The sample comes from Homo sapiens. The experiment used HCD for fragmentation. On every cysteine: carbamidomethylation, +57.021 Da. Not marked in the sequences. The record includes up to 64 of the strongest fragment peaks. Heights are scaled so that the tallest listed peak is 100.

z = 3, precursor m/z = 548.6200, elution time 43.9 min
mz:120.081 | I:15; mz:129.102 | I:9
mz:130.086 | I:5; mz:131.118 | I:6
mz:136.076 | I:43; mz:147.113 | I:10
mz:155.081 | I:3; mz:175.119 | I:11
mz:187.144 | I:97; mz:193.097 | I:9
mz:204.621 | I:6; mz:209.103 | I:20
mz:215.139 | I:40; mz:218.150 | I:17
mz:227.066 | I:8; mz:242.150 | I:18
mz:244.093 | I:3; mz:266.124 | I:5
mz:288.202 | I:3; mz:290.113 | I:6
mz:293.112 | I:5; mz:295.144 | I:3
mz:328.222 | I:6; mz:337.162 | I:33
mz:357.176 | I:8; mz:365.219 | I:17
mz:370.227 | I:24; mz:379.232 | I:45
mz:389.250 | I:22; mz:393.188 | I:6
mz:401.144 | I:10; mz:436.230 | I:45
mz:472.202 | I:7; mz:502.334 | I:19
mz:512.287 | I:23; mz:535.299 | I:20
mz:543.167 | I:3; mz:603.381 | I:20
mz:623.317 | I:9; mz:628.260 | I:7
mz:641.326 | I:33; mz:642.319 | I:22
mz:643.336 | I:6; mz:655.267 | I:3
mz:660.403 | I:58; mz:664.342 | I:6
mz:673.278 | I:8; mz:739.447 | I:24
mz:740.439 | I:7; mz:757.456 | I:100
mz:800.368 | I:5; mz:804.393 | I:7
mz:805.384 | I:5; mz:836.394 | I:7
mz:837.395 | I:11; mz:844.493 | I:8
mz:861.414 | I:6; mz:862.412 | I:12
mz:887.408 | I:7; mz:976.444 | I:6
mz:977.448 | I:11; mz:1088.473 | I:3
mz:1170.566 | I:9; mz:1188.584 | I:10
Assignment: TILQDDNSPGTLTLR
Confidence: good
Formula: C69H118N20O26; Error: -8.8 ppm; Bonds covered: 11 of 14; Species: Homo sapiens; Measured neutral mass: 1642.838 Da; Order not fixed by the main ion series: T1-I2, D5-N7
Fragment ions: 175.119 is y1; 288.202 is y2; 389.250 is y3; 502.334 is y4; 603.381 is y5; 660.403 is y6; 757.456 is y7; 379.232 is y7^2; 844.493 is y8; 1188.584 is y11; 215.139 is b2; 328.222 is b3; 887.408 is b8; 739.447 is y7-H2O; 370.227 is y7-H2O^2; 1170.566 is y11-H2O; 187.144 is a2; 155.081 is internal-PG; 242.150 is internal-LQ; 244.093 is internal-QD; 357.176 is internal-LQD; 472.202 is internal-LQDD